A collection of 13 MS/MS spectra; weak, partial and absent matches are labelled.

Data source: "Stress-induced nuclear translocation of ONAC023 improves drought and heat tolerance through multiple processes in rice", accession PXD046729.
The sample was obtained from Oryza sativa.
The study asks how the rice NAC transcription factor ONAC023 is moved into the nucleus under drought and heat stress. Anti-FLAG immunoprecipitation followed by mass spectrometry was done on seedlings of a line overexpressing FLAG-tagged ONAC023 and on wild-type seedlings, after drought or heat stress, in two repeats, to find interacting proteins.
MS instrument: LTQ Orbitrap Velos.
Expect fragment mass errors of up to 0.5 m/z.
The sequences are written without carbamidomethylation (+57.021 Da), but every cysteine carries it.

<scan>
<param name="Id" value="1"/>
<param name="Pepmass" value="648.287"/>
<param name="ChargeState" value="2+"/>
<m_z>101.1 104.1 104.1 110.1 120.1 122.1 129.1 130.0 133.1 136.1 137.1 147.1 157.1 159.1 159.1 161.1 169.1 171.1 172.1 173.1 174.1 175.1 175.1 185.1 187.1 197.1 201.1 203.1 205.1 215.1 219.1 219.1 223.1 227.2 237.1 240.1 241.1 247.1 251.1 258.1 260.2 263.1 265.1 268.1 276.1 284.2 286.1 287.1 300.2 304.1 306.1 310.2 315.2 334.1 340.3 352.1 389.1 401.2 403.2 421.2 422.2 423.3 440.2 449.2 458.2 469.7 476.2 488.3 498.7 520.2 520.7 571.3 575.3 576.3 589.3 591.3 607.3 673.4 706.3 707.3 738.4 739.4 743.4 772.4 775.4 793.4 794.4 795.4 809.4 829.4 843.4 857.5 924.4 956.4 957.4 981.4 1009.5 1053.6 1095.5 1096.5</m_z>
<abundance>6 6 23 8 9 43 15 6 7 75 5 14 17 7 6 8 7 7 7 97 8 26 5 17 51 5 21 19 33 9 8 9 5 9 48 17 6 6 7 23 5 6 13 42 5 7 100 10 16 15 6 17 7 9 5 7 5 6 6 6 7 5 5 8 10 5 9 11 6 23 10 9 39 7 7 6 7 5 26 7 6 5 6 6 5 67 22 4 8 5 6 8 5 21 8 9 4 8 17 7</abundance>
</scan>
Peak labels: nothing assigned
Proposed peptide: unassigned

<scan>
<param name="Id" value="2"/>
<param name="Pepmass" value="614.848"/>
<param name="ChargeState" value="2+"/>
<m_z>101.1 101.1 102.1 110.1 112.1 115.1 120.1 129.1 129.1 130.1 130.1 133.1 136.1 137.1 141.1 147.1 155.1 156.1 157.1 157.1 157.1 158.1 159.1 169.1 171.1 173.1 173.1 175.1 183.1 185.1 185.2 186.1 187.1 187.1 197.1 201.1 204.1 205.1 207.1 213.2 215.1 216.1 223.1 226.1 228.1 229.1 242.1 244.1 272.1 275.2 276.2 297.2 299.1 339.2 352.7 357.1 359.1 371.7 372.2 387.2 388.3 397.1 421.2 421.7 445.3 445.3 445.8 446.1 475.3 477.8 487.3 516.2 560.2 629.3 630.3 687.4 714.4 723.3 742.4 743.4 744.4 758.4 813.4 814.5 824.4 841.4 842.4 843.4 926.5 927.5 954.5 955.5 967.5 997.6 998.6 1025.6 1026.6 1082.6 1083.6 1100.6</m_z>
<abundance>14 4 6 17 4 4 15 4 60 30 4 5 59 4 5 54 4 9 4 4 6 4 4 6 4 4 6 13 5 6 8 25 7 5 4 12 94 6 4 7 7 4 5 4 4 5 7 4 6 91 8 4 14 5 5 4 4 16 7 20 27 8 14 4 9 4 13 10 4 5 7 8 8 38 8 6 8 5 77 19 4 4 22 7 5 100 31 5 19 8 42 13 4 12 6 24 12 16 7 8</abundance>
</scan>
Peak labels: {"147.1": "y1", "204.1": "y2", "275.2": "y3", "388.3": "y4", "487.3": "y5", "242.1": "b2", "742.4": "b5", "371.7": "b5^2", "841.4": "b6", "421.2": "b6^2", "954.5": "b7", "1025.6": "b8", "1082.6": "b9", "129.1": "y1-H2O", "186.1": "y2-H2O", "824.4": "b6-NH3", "714.4": "a5", "813.4": "a6", "926.5": "a7", "997.6": "a8", "743.4": "b5 M+1", "842.4": "b6 M+1", "955.5": "b7 M+1", "1026.6": "b8 M+1", "1083.6": "b9 M+1"}
Proposed peptide: IKY[Phospho]KQ[Deamidated]VLAGK
Reliability: 90%
Alternative assignments: none close
Share of listed intensity explained: 58%

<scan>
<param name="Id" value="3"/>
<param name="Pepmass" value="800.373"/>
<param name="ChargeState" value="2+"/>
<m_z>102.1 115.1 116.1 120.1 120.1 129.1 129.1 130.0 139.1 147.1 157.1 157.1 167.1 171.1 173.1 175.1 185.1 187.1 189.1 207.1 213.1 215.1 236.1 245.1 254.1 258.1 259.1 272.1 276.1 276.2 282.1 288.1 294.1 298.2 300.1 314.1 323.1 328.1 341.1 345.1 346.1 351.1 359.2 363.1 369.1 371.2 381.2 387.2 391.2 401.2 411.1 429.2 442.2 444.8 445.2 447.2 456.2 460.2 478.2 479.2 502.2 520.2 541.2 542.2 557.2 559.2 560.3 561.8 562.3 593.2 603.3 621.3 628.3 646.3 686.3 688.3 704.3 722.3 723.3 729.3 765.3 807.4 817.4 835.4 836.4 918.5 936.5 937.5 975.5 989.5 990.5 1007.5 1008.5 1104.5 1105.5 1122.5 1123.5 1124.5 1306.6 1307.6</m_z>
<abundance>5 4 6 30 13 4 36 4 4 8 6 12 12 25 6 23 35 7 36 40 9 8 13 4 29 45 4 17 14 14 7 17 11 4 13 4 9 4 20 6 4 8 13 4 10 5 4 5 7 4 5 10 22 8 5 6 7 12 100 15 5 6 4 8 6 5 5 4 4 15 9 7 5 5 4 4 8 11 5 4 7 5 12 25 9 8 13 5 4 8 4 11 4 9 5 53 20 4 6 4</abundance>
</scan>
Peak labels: {"175.1": "y1", "272.1": "y2", "359.2": "y3", "456.2": "y4", "807.4": "y7", "1122.5": "y10", "1306.6": "y12", "294.1": "b2", "381.2": "b3", "478.2": "b4", "157.1": "y1-H2O", "254.1": "y2-H2O", "341.1": "y3-H2O", "1104.5": "y10-H2O", "276.2": "b2-H2O", "363.1": "b3-H2O", "460.2": "b4-H2O", "120.1": "immonium F", "479.2": "b4 M+1", "1123.5": "y10 M+1", "1307.6": "y12 M+1"}
Proposed peptide: HRSPAFPSPS[Phospho]PSPR
Reliability: 45%
Alternative assignments: HRSPAFPS[Phospho]PSPSPR (confidence 25%); HRS[Phospho]PAFPSPSPSPR (confidence 20%)
The site of the modification is ambiguous.

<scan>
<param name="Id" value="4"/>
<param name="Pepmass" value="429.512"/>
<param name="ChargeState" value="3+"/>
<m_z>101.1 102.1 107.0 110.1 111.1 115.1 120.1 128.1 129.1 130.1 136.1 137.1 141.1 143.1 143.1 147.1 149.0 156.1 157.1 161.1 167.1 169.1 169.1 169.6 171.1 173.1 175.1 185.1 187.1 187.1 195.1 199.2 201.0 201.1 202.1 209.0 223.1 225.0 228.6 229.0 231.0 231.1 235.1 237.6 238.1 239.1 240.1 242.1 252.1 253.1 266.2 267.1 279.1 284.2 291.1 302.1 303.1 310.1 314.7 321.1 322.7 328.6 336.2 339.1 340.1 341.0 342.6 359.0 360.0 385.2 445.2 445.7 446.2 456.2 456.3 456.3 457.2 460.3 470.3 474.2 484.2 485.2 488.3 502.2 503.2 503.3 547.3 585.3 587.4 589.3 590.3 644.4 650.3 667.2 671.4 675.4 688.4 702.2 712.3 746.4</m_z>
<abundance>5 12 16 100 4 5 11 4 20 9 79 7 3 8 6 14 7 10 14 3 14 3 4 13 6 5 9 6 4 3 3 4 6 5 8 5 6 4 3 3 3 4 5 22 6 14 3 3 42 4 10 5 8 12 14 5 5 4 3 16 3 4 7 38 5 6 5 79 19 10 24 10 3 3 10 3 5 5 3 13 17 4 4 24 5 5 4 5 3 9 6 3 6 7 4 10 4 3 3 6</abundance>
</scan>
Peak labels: nothing assigned
Proposed peptide: no peptide assigned

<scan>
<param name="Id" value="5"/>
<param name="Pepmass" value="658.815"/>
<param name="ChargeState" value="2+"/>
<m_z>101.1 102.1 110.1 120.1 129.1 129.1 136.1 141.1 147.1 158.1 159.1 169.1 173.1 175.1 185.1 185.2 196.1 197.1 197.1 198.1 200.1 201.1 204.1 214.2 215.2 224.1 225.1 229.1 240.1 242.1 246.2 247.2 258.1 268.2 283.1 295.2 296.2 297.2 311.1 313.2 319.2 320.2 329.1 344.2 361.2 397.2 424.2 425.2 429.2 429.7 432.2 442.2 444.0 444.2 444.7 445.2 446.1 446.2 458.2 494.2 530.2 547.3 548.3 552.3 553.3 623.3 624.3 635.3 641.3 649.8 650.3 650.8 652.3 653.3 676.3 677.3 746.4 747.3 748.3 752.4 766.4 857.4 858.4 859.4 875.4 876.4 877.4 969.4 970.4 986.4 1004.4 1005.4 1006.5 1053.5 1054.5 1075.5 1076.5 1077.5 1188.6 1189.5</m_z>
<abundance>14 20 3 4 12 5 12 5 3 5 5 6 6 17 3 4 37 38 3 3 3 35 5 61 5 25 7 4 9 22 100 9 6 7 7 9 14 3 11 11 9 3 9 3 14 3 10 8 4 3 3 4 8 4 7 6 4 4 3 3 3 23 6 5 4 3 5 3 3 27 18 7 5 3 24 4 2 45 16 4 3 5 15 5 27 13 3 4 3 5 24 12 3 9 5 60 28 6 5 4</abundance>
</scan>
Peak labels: {"147.1": "y1", "746.4": "y5", "875.4": "y6", "1004.4": "y7", "1075.5": "y8", "1188.6": "y9", "242.1": "b2", "313.2": "b3", "442.2": "b4", "129.1": "y1-H2O", "857.4": "y6-H2O", "858.4": "y6-NH3", "986.4": "y7-H2O", "224.1": "b2-H2O", "295.2": "b3-H2O", "296.2": "b3-NH3", "424.2": "b4-H2O", "101.1": "a1", "214.2": "a2", "649.8": "precursor-H2O^2", "859.4": "y6-NH3 M+1", "876.4": "y6 M+1", "1005.4": "y7 M+1", "1076.5": "y8 M+1", "1189.5": "y9 M+1"}
Proposed peptide: KLAEEY[Phospho]ENLK
Reliability: 99%
Alternative assignments: none close
Share of listed intensity explained: 37%

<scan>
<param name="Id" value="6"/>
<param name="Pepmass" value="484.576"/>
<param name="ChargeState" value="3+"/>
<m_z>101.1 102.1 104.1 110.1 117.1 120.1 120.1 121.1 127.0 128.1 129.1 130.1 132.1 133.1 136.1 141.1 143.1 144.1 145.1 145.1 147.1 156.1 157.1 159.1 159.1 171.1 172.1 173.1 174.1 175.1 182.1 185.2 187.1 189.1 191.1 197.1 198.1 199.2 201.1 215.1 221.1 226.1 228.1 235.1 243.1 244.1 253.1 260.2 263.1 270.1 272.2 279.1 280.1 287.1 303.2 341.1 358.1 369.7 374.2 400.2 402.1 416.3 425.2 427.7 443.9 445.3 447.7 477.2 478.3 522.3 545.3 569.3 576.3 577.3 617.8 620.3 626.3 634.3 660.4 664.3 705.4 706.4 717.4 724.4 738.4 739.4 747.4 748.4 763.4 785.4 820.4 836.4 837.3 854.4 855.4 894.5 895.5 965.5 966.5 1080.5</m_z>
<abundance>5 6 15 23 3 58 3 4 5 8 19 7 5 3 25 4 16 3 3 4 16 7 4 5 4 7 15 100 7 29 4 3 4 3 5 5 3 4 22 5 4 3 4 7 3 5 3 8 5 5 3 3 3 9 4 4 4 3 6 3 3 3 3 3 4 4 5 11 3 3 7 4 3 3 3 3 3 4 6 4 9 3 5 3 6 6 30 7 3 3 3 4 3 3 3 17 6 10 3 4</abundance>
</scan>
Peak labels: {"147.1": "y1", "634.3": "y5", "747.4": "y6", "894.5": "y7", "447.7": "y7^2", "705.4": "b5", "965.5": "b7", "129.1": "y1-H2O", "243.1": "y2-H2O", "120.1": "immonium F", "706.4": "b5 M+1", "748.4": "y6 M+1", "895.5": "y7 M+1", "966.5": "b7 M+1"}
Proposed peptide: TKM[Oxidation]T[Phospho]FIM[Oxidation]LLNK
Reliability: 60%
Alternative assignments: T[Phospho]KM[Oxidation]TFIM[Oxidation]LLNK (confidence 35%)
The site of the modification is ambiguous.

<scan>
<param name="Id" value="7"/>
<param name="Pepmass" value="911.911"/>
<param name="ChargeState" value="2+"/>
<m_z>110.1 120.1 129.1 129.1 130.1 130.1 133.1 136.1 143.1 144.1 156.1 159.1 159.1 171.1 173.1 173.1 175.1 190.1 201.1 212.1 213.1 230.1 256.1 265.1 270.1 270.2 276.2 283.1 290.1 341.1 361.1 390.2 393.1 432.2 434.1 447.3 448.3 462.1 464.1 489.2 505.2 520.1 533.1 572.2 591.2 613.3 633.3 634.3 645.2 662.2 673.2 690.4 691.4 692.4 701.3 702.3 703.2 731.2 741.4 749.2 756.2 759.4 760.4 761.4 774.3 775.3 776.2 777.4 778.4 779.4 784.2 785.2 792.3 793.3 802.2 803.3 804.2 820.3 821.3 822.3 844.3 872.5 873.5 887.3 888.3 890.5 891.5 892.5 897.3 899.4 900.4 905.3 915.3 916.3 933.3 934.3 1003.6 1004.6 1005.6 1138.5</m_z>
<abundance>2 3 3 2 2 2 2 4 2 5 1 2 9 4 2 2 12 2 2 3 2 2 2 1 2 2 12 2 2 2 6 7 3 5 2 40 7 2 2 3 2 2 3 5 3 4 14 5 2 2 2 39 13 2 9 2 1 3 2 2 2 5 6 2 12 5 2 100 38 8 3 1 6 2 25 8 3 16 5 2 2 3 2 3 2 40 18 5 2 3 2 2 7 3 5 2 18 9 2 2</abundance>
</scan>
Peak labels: nothing assigned
Proposed peptide: no peptide assigned

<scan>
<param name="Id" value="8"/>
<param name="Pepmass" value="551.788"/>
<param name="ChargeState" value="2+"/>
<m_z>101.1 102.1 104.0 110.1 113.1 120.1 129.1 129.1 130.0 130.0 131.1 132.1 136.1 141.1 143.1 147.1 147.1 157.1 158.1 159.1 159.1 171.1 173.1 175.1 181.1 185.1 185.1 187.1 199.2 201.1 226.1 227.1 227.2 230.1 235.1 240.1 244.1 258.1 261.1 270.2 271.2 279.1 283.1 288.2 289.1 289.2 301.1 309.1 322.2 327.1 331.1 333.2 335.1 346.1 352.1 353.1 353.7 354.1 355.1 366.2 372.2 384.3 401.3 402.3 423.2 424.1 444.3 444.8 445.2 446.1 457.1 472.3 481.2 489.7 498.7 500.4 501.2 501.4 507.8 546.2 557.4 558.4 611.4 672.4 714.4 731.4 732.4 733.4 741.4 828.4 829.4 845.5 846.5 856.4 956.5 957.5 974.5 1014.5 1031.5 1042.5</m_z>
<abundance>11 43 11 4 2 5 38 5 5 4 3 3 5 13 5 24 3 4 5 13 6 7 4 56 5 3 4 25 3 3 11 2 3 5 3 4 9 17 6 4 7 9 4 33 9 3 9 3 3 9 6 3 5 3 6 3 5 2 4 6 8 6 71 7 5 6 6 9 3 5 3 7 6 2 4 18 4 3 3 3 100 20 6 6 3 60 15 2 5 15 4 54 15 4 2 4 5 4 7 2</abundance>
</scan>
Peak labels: {"175.1": "y1", "288.2": "y2", "401.3": "y3", "557.4": "y4", "279.1": "y4^2", "731.4": "y6", "372.2": "b2", "546.2": "b4", "157.1": "y1-H2O", "158.1": "y1-NH3", "270.2": "y2-H2O", "271.2": "y2-NH3", "384.3": "y3-NH3", "714.4": "y6-NH3", "355.1": "b2-NH3", "402.3": "y3 M+1", "558.4": "y4 M+1", "732.4": "y6 M+1"}
Proposed peptide: Y[Phospho]KSSRLLR
Reliability: 98%
Alternative assignments: none close
Share of listed intensity explained: 40%

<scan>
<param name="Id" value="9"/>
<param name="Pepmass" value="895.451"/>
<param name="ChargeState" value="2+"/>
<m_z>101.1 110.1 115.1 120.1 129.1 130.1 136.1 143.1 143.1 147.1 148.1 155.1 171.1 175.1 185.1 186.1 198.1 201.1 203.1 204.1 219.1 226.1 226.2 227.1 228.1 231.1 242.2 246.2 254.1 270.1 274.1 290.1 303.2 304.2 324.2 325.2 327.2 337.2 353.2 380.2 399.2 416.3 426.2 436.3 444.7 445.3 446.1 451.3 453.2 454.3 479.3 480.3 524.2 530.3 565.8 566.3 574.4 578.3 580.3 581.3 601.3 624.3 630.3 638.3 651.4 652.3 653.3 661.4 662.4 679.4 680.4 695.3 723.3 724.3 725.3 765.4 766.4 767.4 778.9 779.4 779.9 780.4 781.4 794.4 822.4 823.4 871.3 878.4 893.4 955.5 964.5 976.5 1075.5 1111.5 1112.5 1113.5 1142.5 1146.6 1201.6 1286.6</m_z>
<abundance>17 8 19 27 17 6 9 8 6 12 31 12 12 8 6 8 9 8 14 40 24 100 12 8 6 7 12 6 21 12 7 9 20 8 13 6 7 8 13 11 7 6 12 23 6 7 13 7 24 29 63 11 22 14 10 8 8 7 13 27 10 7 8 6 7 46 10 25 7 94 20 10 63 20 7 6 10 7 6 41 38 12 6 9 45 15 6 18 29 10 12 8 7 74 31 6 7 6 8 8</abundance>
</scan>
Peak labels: {"147.1": "y1", "204.1": "y2", "303.2": "y3", "171.1": "b1", "270.1": "b2", "451.3": "b3", "680.4": "b5", "779.4": "b6", "822.4": "b14^2", "129.1": "y1-H2O", "186.1": "y2-H2O", "765.4": "y7-H2O", "766.4": "y7-NH3", "353.2": "b3-H3PO4", "454.3": "b4-H3PO4", "143.1": "a1", "242.2": "a2", "524.2": "a4", "652.3": "a5", "695.3": "y6-NH3 or b12-H3PO4^2", "120.1": "immonium F"}
Proposed peptide: [Acetyl]-KVT[Phospho]TKVDLAM[Oxidation]DFVGK
Reliability: 65%
Alternative assignments: K[Acetyl]VT[Phospho]TKVDLAM[Oxidation]DFVGK (confidence 30%)
The site of the modification is ambiguous.

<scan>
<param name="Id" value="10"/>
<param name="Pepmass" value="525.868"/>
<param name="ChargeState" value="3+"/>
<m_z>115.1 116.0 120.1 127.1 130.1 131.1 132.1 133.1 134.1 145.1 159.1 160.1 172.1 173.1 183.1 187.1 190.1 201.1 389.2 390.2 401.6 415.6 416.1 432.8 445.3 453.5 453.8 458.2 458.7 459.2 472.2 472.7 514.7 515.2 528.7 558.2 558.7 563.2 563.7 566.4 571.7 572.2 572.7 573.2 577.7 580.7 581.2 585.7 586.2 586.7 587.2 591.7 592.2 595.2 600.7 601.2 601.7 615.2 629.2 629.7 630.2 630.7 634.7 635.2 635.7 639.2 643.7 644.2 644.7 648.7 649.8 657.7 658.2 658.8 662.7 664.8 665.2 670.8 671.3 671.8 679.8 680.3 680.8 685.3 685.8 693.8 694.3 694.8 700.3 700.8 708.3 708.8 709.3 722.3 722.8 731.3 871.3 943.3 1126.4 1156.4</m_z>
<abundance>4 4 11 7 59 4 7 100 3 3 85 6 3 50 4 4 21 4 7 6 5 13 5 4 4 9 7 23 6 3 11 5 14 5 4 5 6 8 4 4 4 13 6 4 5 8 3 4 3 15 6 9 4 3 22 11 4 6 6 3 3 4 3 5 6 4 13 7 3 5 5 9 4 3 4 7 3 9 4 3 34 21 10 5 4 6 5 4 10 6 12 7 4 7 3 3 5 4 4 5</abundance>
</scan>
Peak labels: nothing assigned
Proposed peptide: no confident match

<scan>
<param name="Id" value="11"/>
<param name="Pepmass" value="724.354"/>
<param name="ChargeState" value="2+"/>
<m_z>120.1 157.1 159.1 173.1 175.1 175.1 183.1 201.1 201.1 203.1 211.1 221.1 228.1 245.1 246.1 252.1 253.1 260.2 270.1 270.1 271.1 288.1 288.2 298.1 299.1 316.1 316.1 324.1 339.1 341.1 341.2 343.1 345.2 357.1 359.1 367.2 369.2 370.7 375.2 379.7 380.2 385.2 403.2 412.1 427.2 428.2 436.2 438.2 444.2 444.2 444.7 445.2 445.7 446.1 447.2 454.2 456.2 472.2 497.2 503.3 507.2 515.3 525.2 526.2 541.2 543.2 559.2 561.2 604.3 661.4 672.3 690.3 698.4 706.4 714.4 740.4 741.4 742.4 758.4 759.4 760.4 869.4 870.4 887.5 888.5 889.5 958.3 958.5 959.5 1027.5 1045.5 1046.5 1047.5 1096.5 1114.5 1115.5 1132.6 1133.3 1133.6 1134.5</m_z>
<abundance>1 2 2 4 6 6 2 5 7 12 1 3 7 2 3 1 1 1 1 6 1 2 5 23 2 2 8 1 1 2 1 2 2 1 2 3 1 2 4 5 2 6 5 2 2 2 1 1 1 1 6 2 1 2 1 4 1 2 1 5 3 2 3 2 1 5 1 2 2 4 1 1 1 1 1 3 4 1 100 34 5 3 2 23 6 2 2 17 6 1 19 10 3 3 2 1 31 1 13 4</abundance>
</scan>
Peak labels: {"175.1": "y1", "288.2": "y2", "758.4": "y5", "887.5": "y6", "1045.5": "y8", "1132.6": "y9", "228.1": "b2", "503.3": "b5", "157.1": "y1-H2O", "270.1": "y2-H2O", "740.4": "y5-H2O", "741.4": "y5-NH3", "869.4": "y6-H2O", "298.1": "b3-NH3", "385.2": "b4-NH3", "543.2": "b6-NH3", "661.4": "a7", "742.4": "y5-NH3 M+1", "759.4": "y5 M+1", "888.5": "y6 M+1", "1046.5": "y8 M+1"}
Proposed peptide: RASSTGEY[Phospho]KVLR as its M+1 isotope
Reliability: 99%
Alternative assignments: none close
Share of listed intensity explained: 59%

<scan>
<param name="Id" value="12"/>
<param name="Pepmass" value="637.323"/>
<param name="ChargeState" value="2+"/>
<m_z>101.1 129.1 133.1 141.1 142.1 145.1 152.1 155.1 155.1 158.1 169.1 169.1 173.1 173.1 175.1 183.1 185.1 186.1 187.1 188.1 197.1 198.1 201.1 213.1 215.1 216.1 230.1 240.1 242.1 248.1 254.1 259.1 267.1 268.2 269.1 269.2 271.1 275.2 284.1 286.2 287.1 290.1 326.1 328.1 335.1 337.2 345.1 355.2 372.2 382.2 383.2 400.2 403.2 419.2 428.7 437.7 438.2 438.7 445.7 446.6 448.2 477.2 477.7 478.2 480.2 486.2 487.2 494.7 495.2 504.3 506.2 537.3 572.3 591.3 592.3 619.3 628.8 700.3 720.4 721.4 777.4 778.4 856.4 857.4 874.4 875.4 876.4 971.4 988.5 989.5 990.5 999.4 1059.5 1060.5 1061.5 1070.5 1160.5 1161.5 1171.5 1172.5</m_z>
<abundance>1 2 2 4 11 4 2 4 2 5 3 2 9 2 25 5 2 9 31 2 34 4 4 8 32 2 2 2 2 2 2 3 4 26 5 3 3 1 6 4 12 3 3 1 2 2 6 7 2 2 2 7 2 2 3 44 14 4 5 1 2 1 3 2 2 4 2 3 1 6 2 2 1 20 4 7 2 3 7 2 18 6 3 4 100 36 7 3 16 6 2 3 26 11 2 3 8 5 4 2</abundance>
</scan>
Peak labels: {"175.1": "y1", "875.4": "y6", "438.2": "y6^2", "988.5": "y7", "494.7": "y7^2", "1059.5": "y8", "284.1": "b3", "158.1": "y1-NH3", "777.4": "y6-H3PO4", "857.4": "y6-H2O", "971.4": "y7-NH3", "445.7": "y7-H3PO4^2", "999.4": "b9-H3PO4", "876.4": "y6 M+1", "989.5": "y7 M+1"}
Proposed peptide: LVALPS[Phospho]S[Phospho]LRR as its M+2 isotope
Reliability: 99%
Alternative assignments: none close
Share of listed intensity explained: 24%

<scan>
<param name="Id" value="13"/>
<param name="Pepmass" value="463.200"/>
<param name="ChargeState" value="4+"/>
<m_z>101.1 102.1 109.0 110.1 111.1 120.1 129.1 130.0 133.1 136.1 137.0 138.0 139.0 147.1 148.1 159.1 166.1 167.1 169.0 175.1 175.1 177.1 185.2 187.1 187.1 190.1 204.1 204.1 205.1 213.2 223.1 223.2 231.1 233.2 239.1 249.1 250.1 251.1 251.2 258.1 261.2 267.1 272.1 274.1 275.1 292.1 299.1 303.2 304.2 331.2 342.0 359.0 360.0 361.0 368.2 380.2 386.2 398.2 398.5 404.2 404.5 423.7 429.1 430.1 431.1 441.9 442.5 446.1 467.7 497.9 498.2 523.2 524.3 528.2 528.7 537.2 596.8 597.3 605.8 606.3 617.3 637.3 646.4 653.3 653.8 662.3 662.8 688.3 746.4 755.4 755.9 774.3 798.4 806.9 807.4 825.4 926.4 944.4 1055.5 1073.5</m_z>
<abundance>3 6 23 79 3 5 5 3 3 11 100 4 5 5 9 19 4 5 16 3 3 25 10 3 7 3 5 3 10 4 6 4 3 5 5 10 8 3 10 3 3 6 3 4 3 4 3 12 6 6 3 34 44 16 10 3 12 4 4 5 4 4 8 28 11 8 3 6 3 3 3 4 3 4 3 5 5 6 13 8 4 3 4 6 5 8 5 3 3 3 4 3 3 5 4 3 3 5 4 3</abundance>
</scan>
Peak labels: nothing assigned
Proposed peptide: unassigned